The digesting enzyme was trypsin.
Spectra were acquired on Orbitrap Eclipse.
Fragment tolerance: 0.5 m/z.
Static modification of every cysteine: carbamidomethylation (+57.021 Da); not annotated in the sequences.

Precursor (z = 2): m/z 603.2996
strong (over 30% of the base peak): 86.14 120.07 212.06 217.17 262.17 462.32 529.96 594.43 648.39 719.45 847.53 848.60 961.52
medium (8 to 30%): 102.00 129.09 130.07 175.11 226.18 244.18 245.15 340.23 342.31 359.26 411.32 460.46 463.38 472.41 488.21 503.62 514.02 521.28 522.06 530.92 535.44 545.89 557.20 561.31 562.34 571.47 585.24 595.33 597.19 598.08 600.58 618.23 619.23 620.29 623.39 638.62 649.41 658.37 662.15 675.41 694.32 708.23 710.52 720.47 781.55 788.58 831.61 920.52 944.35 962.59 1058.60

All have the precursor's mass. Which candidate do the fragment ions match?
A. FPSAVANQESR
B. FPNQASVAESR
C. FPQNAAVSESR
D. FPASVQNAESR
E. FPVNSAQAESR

Option B: FPNQASVAESR. Matches among the b and y ions: 7 for A, 13 for B, 9 for C, 8 for D and 8 for E.

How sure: 99%
Ions assigned: 175.11 y1, 217.17 a2, 244.18 y2-H2O, 245.15 b2, 262.17 y2, 359.26 b3, 462.32 y4, 463.38 y4 isotope, 529.96 y10++, 561.31 y5, 562.34 y5 isotope, 594.43 prec-H2O++, 648.39 y6, 649.41 y6 isotope, 719.45 y7, 720.47 y7 isotope, 847.53 y8, 961.52 y9, 962.59 y9 isotope, 1058.60 y10